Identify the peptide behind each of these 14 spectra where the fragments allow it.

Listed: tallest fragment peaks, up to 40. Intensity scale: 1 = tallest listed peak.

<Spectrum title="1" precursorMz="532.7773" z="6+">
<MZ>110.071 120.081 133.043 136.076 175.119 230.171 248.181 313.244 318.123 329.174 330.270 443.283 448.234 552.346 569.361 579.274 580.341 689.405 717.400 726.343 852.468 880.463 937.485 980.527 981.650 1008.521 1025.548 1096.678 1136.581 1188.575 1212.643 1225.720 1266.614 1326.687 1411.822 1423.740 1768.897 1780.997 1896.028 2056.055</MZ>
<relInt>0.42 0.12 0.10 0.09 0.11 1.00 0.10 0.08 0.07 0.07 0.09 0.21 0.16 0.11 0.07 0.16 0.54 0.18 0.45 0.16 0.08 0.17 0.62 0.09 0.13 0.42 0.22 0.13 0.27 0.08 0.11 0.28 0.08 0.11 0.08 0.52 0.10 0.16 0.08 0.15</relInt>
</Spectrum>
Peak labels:
  110.07 H immonium
  120.08 F immonium
  133.04 C(cam) immonium
  136.08 Y immonium
  175.12 y1
  230.17 intact tag
  318.12 y2-NH3
  443.28 b3
  448.23 y3
  552.35 a4
  569.36 int. K[TMT6plex]PN
  579.27 y4
  580.34 b4
  689.41 a5
  717.40 b5
  726.34 y5
  852.47 a6
  880.46 b6
  937.49 b7
  980.53 a8
  1008.52 b8
  1136.58 b9
  1212.64 y7
  1326.69 y8
  1423.74 y9
  1768.90 b12
  1781.00 y10
  1896.03 y11
  2056.06 y12
Candidate peptides:
1. [TMT6plex]-AAAHHYGAQC[Carbamidomethyl]DK[TMT6plex]PNK[TMT6plex]EFMLC[Carbamidomethyl]R [0.99]
Elemental formula: C130[13C]12H222N37[15N]3O37S3 | Precursor error: +0.2 ppm

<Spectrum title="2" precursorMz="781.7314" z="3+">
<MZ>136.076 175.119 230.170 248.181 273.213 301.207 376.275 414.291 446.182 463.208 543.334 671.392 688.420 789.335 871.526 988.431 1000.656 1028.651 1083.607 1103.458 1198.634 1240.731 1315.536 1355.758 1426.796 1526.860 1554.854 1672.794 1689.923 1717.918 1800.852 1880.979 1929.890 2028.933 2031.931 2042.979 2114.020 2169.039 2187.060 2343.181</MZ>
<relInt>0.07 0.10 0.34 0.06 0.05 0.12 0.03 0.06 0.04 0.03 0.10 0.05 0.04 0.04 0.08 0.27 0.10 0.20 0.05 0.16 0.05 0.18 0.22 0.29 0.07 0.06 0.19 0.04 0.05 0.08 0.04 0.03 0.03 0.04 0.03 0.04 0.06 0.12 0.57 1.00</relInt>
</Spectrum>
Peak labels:
  136.08 Y immonium
  175.12 y1
  230.17 intact tag
  273.21 a1
  301.21 b1
  414.29 b2
  446.18 y3-NH3
  463.21 y3
  543.33 b3
  671.39 b4
  789.34 y5
  988.43 y7
  1000.66 a5
  1028.65 b5
  1103.46 y8
  1240.73 b7
  1315.54 y10
  1355.76 b8
  1426.80 b9
  1526.86 a10
  1554.85 b10
  1672.79 y11
  1689.92 a11
  1717.92 b11
  1800.85 y12
  1880.98 b12
  1929.89 y13
  2042.98 y14
  2343.18 precursor
Candidate peptides:
1. [TMT6plex]-ALEQK[TMT6plex]PDDAQYYC[Carbamidomethyl]QR [0.99]
Elemental formula: C96[13C]8H161N25[15N]2O32S | Precursor error: -0.3 ppm

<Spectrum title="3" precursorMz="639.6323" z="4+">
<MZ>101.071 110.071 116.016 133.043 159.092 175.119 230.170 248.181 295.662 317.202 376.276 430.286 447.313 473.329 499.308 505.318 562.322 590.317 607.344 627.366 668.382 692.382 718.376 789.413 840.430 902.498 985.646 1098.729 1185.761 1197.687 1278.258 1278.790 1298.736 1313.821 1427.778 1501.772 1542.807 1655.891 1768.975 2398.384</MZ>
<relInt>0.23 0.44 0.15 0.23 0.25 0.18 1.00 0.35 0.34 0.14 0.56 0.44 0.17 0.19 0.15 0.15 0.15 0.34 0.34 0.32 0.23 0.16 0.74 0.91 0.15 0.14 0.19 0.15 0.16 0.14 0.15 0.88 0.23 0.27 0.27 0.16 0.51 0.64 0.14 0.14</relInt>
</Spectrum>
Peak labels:
  101.07 Q immonium
  159.09 W immonium
  175.12 y1
  230.17 intact tag
  985.65 b5
  1098.73 b6
  1185.76 b7
  1278.26 precursor 2+
  1313.82 b8
Candidate peptides:
1. [TMT6plex]-K[TMT6plex]IVEGISQPIWLVSDTRR [0.90]
Elemental formula: C110[13C]8H197N29[15N]2O31 | Precursor error: +0.0 ppm

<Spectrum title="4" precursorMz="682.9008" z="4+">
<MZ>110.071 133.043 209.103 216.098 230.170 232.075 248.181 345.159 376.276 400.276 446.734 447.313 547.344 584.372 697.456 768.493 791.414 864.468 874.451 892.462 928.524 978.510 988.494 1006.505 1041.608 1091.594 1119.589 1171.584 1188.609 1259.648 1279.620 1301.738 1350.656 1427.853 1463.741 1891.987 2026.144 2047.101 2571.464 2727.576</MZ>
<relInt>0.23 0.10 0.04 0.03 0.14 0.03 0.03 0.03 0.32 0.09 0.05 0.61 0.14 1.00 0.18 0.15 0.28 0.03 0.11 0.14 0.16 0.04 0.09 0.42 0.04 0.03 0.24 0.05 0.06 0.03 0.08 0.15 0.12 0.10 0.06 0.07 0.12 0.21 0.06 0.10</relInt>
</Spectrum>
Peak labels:
  230.17 intact tag
  928.52 y12-NH3 2+
  1041.61 y14-NH3 2+
  1301.74 y9
  1427.85 b9
Candidate peptides:
1. [TMT6plex]-DLDGLIK[TMT6plex]VDPETNK[TMT6plex]NITR [0.60]
2. other [0.40]

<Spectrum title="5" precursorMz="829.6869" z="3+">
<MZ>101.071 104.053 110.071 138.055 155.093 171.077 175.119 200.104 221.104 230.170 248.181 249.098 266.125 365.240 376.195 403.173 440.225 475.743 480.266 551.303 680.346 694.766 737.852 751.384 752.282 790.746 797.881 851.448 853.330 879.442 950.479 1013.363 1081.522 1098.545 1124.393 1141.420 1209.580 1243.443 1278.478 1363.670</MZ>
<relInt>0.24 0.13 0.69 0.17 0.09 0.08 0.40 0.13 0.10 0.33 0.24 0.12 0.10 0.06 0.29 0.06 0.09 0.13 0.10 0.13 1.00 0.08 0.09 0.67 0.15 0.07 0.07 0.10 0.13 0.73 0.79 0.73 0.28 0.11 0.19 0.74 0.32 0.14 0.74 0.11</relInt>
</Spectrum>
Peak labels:
  101.07 Q immonium
  104.05 M immonium
  110.07 H immonium
  175.12 y1
  200.10 int. AQ
  230.17 intact tag
  266.13 int. QH
  365.24 a1
  480.27 b2
  551.30 b3
  680.35 b4
  694.77 y10-H2O 2+
  737.85 b11 2+
  751.38 b5
  752.28 y5
  851.45 a6
  853.33 y6
  879.44 b6
  950.48 b7
  1013.36 y7
  1081.52 b8
  1124.39 y8-NH3
  1141.42 y8
  1209.58 b9
  1278.48 y9
Candidate peptides:
1. [TMT6plex]-YSAEAQAMQHQC[Carbamidomethyl]TC[Carbamidomethyl]C[Carbamidomethyl]QER [0.99]
Elemental formula: C95[13C]4H156N31[15N]O35S4 | Precursor error: -0.4 ppm

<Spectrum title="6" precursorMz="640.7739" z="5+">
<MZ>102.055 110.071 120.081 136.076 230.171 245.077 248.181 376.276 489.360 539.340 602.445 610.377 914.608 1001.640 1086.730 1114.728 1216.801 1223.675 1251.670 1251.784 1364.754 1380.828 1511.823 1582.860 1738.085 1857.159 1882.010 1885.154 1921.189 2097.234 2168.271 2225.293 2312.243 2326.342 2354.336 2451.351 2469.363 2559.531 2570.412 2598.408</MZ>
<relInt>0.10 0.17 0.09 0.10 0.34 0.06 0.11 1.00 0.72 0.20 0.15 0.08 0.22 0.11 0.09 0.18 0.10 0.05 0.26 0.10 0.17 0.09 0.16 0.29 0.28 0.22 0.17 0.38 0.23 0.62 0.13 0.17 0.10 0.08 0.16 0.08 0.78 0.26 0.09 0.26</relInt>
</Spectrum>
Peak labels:
  102.06 E immonium
  110.07 H immonium
  120.08 F immonium
  230.17 intact tag
  245.08 int. ED
  376.28 y1
  489.36 y2
  602.45 y3
  914.61 b4
  1001.64 b5
  1086.73 a6
  1114.73 b6
  1251.78 b7
  1380.83 b8
  1738.09 b9
  1857.16 a10
  1885.15 b10
  2097.23 b12
  2168.27 b13
  2225.29 b14
  2326.34 a15
  2354.34 b15
  2451.35 b16-H2O
  2469.36 b16
  2570.41 a17
  2598.41 b17
Candidate peptides:
1. [TMT6plex]-VLK[TMT6plex]DSLHEK[TMT6plex]FPDAGEDELLK[TMT6plex] [0.99]
Elemental formula: C134[13C]16H243N29[15N]4O42 | Precursor error: +0.6 ppm

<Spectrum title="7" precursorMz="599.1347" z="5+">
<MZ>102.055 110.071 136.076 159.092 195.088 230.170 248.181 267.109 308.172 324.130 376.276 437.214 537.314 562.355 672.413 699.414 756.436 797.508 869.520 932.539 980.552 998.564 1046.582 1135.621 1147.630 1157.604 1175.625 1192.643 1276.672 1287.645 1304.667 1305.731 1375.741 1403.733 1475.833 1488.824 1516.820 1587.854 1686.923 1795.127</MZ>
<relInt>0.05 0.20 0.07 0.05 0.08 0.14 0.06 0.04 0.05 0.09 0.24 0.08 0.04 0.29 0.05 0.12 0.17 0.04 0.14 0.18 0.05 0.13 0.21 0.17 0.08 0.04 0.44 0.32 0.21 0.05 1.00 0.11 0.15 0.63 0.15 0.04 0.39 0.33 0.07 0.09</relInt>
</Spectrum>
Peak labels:
  102.06 E immonium
  110.07 H immonium
  159.09 W immonium
  195.09 int. GH
  230.17 intact tag
  267.11 int. HE
  308.17 int. LGH
  324.13 int. GHE
  376.28 y1
  437.21 int. LGHE
  562.36 y2
  699.41 y3
  756.44 y4
  869.52 y5
  932.54 b4
  980.55 y6-H2O
  998.56 y6
  1046.58 b5
  1135.62 y7
  1147.63 a6
  1175.63 b6
  1192.64 y8
  1276.67 a7
  1287.65 b7-NH3
  1304.67 b7
  1305.73 y9
  1375.74 a8
  1403.73 b8
  1475.83 y11
  1488.82 a9
  1516.82 b9
  1587.85 b10
  1686.92 b11
Candidate peptides:
1. [TMT6plex]-QGC[Carbamidomethyl]K[TMT6plex]NEEVLAVLGHELGHWK[TMT6plex] [0.99]
Elemental formula: C125[13C]12H218N33[15N]3O36S | Precursor error: +0.1 ppm

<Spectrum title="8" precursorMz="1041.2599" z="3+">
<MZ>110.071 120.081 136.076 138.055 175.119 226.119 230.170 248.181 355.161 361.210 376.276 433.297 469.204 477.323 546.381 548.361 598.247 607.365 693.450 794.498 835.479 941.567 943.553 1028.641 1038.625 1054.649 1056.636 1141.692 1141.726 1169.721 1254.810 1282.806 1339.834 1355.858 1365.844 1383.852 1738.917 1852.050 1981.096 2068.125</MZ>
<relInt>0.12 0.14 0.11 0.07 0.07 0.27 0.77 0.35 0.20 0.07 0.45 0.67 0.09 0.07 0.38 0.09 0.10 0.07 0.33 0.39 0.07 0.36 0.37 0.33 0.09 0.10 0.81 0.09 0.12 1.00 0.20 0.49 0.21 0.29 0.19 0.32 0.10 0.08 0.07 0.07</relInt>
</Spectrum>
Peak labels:
  120.08 F immonium
  226.12 int. PQ
  230.17 intact tag
  355.16 int. PQE
  376.28 y1
  433.30 y2
  469.20 int. PQEN
  546.38 y3
  598.25 int. PQENE
  693.45 y4
  794.50 y5
  941.57 y6
  943.55 b7
  1028.64 a8
  1038.63 b8-H2O
  1054.65 y7
  1056.64 b8
  1141.69 y8
  1141.73 a9
  1169.72 b9
  1254.81 a10
  1282.81 b10
  1355.86 a11
  1365.84 b11-H2O
  1383.85 b11
  1738.92 y13
  1852.05 b15
  1981.10 b16
  2068.13 b17
Candidate peptides:
1. [TMT6plex]-RVTNVGSLLLTPQENESLFTFLGK[TMT6plex] [0.99]
Elemental formula: C136[13C]8H235N33[15N]2O41 | Precursor error: -0.3 ppm

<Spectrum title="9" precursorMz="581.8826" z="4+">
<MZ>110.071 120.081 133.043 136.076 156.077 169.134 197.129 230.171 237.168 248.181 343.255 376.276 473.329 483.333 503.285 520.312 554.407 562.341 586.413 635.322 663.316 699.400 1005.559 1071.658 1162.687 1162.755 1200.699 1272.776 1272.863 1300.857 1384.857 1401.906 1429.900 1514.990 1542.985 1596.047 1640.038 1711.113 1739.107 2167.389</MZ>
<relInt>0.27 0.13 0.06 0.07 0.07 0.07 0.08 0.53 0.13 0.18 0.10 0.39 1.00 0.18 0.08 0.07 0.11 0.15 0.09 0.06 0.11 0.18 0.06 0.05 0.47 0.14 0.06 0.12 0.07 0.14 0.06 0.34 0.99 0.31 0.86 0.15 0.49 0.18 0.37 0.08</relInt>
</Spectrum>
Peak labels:
  169.13 int. PV-CO
  197.13 int. PV
  230.17 intact tag
  237.17 y2 2+
  376.28 y1
  473.33 y2
  586.41 y3
  1162.76 precursor 2+
  1272.86 a5
  1300.86 b5
  1401.91 a6
  1429.90 b6
  1514.99 a7
  1542.99 b7
  1640.04 b8
  1711.11 a9
  1739.11 b9
Candidate peptides:
1. [TMT6plex]-K[TMT6plex]LNK[TMT6plex]EELPVIPK[TMT6plex] [0.95]
Elemental formula: C97[13C]16H194N20[15N]4O26 | Precursor error: -0.1 ppm

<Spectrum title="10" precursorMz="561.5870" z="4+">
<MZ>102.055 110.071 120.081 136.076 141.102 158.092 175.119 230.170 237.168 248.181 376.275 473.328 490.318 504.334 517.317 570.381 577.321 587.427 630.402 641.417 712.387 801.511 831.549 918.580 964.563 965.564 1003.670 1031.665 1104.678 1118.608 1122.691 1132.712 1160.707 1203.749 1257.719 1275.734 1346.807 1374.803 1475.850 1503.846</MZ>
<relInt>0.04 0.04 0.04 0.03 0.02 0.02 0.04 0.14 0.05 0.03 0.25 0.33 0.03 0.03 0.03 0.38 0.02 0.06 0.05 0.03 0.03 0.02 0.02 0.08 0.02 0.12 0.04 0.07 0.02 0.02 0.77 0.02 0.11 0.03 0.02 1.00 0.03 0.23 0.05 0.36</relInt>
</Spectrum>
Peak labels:
  102.06 E immonium
  120.08 F immonium
  230.17 intact tag
  237.17 y2 2+
  376.28 y1
  473.33 y2
  570.38 y3
  587.43 b1
  641.42 y4
  831.55 b3
  918.58 b4
  1003.67 a5
  1031.67 b5
  1132.71 a6
  1160.71 b6
  1257.72 b7-H2O
  1275.73 b7
  1346.81 a8
  1374.80 b8
  1475.85 a9
  1503.85 b9
Candidate peptides:
1. [TMT6plex]-K[TMT6plex]PFSIEDVEVAPPK[TMT6plex] [0.99]
Elemental formula: C96[13C]12H174N19[15N]3O28 | Precursor error: +0.3 ppm

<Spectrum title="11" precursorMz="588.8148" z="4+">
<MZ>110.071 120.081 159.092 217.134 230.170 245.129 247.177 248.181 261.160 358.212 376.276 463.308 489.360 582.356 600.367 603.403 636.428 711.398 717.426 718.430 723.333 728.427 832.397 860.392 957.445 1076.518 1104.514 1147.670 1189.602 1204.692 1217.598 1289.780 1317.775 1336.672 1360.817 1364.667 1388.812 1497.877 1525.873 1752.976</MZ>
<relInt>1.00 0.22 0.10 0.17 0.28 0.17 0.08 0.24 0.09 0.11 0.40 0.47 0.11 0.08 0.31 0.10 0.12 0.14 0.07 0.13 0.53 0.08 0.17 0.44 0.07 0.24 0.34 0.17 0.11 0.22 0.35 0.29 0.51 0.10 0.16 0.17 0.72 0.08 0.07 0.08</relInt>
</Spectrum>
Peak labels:
  110.07 H immonium
  120.08 F immonium
  217.13 int. PF-CO
  230.17 intact tag
  245.13 int. PF
  261.16 int. FL
  358.21 int. PFL
  376.28 y1
  463.31 y2
  582.36 y3-H2O
  600.37 y3
  711.40 y4-NH3
  723.33 b4
  728.43 y4
  832.40 a5
  860.39 b5
  957.45 b6
  1076.52 a7
  1104.51 b7
  1189.60 a8
  1217.60 b8
  1336.67 a9
  1364.67 b9
Candidate peptides:
1. [TMT6plex]-FC[Carbamidomethyl]ADHPFLFFIQHSK[TMT6plex] [0.99]
Elemental formula: C107[13C]8H164N24[15N]2O25S | Precursor error: +0.4 ppm

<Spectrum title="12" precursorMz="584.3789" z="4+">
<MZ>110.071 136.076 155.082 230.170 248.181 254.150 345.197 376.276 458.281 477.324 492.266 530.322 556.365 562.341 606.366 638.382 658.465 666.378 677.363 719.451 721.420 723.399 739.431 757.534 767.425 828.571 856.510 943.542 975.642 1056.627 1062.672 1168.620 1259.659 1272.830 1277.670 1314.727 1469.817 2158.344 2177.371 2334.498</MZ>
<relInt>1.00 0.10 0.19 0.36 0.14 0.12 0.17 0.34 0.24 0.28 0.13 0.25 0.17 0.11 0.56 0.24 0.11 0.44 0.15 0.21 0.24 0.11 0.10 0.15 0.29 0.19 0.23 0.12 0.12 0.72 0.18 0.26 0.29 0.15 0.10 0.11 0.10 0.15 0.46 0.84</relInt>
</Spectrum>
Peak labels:
  230.17 intact tag
  376.28 y1
  658.47 b2
  757.53 b3
  828.57 b4
  975.64 b5
  1062.67 b6
  1272.83 y7
  2334.50 precursor
Candidate peptides:
1. [TMT6plex]-K[TMT6plex]AVAFSPVTELK[TMT6plex]K[TMT6plex] [0.90]
Elemental formula: C98[13C]16H192N20[15N]4O26 | Precursor error: +0.3 ppm

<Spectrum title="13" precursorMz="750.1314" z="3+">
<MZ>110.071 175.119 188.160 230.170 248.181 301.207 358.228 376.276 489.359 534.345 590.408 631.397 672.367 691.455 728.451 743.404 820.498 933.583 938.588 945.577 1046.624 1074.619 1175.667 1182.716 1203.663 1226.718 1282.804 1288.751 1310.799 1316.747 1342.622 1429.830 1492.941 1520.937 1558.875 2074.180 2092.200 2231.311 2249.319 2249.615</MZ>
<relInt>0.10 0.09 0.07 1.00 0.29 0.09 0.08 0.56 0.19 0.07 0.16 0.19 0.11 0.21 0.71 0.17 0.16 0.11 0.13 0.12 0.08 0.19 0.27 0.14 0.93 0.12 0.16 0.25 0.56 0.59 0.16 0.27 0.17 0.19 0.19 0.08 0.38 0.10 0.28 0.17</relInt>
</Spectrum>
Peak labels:
  230.17 intact tag
  301.21 b1
  376.28 y1
  534.35 y3
  631.40 y4
  672.37 b4
  728.45 y5
  743.40 b5
  938.59 y7
  1282.80 a8
  1310.80 b8
  1492.94 a10
  1520.94 b10
Candidate peptides:
1. [TMT6plex]-AQGWAPLK[TMT6plex]PLPPSAK[TMT6plex] [0.98]
Elemental formula: C98[13C]12H177N22[15N]3O24 | Precursor error: +0.5 ppm

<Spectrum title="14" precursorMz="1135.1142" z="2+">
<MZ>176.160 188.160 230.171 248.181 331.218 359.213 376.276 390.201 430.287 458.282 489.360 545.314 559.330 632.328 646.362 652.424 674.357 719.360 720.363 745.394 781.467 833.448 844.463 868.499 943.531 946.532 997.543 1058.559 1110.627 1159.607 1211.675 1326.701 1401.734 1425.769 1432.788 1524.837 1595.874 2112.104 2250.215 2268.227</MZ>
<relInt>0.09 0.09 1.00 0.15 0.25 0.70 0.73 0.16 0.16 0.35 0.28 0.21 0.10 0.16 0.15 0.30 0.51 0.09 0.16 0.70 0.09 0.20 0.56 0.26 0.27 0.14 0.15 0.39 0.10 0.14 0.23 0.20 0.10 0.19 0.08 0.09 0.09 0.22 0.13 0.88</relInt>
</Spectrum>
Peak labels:
  230.17 intact tag
  331.22 a1
  359.21 b1
  376.28 y1
  430.29 a2
  458.28 b2
  489.36 y2
  545.31 b3
  646.36 a4
  652.42 y3
  674.36 b4
  745.39 b5
  781.47 y4
  844.46 b6
  868.50 y5
  943.53 b7
  997.54 y6
  1058.56 b8
  1110.63 y7
  1159.61 b9
  1211.68 y8
  1326.70 y9
  1401.73 b11
  1425.77 y10
  1524.84 y11
  1595.87 y12
Candidate peptides:
1. [TMT6plex]-EVSEAVVDTLESEYLK[TMT6plex] [0.99]
Elemental formula: C95[13C]8H167N19[15N]2O35 | Precursor error: -0.2 ppm

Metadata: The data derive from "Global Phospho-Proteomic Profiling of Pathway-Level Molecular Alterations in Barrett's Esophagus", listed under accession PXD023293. The sample material stems from Homo sapiens. The digest was prepared with trypsin. Tandem mass spectra were obtained on Q Exactive HF-X. Peaks come from MaxQuant's processed lists, in which most multiply charged fragments are given as 1+.